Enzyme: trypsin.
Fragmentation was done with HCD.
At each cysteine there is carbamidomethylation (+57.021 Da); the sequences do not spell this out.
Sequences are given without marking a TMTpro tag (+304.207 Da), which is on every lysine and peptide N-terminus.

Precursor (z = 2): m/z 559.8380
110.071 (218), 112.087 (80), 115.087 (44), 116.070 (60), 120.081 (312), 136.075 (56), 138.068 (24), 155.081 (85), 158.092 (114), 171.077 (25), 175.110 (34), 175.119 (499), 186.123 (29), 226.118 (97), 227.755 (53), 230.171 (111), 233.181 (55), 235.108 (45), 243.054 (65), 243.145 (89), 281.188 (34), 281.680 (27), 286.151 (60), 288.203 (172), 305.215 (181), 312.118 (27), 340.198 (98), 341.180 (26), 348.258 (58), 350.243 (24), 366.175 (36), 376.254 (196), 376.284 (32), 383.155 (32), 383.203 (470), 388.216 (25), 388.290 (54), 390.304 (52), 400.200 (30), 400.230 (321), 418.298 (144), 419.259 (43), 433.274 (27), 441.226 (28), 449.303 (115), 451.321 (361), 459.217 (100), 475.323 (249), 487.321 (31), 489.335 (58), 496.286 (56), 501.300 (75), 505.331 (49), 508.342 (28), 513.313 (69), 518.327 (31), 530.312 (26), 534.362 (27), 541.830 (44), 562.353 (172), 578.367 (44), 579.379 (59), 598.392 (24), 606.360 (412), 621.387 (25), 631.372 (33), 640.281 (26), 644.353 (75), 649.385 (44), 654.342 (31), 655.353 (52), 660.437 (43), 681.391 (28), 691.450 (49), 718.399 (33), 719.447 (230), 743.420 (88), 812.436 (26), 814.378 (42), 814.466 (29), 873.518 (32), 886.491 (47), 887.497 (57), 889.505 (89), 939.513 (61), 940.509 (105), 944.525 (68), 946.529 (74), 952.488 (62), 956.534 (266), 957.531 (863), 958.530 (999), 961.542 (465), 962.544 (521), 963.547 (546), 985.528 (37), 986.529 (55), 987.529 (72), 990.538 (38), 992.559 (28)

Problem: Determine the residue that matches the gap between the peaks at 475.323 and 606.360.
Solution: A gap of 131.037 fits methionine (M), residue mass 131.040.

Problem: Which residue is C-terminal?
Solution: Arginine, R.

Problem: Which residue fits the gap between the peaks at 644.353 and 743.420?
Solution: The spacing of 99.067 matches valine (V), whose residue mass is 99.068.

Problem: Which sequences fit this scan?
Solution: AVMLPGAR, probability 99%

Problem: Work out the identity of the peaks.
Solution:
  175.119 y1
  383.203 y4-NH3
  606.360 b3
  400.230 y4
  475.323 b2
  719.447 b4
  376.254 b1
  305.215 tag ion
  158.092 y1-NH3
  226.118 internal-PGA
  743.420 y7
  112.087 immonium R-NH3
  644.353 y6
  513.313 y5
  286.151 y3-NH3
  348.258 a1
  496.286 y5-NH3
  691.450 a4
  578.367 a3
  873.518 b6